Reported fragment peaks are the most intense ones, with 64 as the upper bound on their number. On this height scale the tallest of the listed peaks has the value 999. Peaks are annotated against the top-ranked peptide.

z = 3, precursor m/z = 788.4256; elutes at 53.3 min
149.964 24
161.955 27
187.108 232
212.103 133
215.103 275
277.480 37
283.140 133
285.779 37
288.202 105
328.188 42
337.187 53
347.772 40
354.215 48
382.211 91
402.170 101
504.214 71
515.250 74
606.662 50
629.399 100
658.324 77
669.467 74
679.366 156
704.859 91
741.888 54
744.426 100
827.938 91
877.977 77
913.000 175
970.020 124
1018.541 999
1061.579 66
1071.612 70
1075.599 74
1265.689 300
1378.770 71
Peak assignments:
* 288.202 = y2
* 629.399 = y5
* 744.426 = y6
* 1071.612 = y9
* 1265.689 = y11
* 1378.770 = y12
* 827.938 = y14++
* 913.000 = y16++
* 970.020 = y17++
* 1018.541 = y18++
* 679.366 = y18+++
* 215.103 = b2
* 328.188 = b3
* 187.108 = a2
* 212.103 = internal-PN
* 283.140 = internal-PNA
* 382.211 = internal-PNAV
* 658.324 = internal-PNAVFE
Ranked matches:
* DVIPNAVFEIGHDVIDVLELR (very high, 99%)
PTMs: none | Formula: C107H171N27O33 | Monoisotopic mass: 2362.2533 Da | Precursor mass error: +0.7 ppm | Precursor neutral mass: 2362.255 Da | Residues the ladder does not order: D1-V2, A6-V7, F8-E9, G11-H12, D13-I15, V17-E19, L20-R21

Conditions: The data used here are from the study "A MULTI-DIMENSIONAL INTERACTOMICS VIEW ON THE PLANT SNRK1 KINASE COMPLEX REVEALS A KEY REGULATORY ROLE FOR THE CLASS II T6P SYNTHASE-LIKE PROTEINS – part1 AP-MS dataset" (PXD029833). The sample was prepared from Arabidopsis thaliana. Protein cleavage by trypsin.